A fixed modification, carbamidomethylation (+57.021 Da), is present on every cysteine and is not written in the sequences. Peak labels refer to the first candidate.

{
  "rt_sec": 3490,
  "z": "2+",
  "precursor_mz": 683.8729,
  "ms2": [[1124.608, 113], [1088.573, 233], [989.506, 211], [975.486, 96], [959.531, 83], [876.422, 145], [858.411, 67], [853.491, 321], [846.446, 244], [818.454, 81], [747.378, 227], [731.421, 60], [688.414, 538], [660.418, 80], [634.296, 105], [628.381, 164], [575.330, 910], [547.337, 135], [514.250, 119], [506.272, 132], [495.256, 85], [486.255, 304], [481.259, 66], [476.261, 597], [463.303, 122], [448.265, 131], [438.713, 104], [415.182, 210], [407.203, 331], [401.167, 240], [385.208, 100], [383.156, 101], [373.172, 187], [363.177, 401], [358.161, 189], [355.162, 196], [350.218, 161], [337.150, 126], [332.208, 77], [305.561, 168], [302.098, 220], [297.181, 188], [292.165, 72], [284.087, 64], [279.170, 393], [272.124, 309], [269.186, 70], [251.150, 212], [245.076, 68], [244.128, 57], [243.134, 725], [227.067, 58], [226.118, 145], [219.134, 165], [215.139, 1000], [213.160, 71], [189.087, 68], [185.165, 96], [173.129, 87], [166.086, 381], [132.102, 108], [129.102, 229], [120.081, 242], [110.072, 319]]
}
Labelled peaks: 166.086 is y1 +F, 279.170 is y2 +L, 628.381 is y5 +HLV, 853.491 is y7 +PQ, 1124.608 is y10 +DGV, 243.134 is b2 +IE, 358.161 is b3 +D, 415.182 is b4 +G, 514.250 is b5 +V, 876.422 is b8 +PQH, 438.713 is b8++, 989.506 is b9 +L, 495.256 is b9++, 1088.573 is b10 +V, 858.411 is b8-H2O, 486.255 is b9-H2O++, 215.139 is a2, 185.165 is internal LV-CO, 213.160 is internal LV, 226.118 is internal PQ, 227.067 is internal ED-H2O, 245.076 is internal ED, 251.150 is internal HL, 272.124 is internal DGV, 284.087 is internal EDG-H2O, 302.098 is internal EDG, 350.218 is internal HLV, 363.177 is internal PQH, 401.167 is internal EDGV, 463.303 is internal HLVL, 476.261 is internal PQHL, 575.330 is internal PQHLV, 688.414 is internal PQHLVL, 110.072 is H immonium, 120.081 is F immonium
Proposed peptide: IEDGVPQHLVLF (confidence 99%)
Calculated mass: 1365.7293 Da; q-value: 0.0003; From protein: Collagen alpha-3(VI) chain (Col6a3, E9PWQ3); Peptide ends: one end was not made by the enzyme

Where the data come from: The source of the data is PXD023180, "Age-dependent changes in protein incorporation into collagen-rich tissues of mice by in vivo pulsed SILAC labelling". This sample is of Mus musculus origin. The enzyme used for digestion was trypsin. Dissociation method: HCD.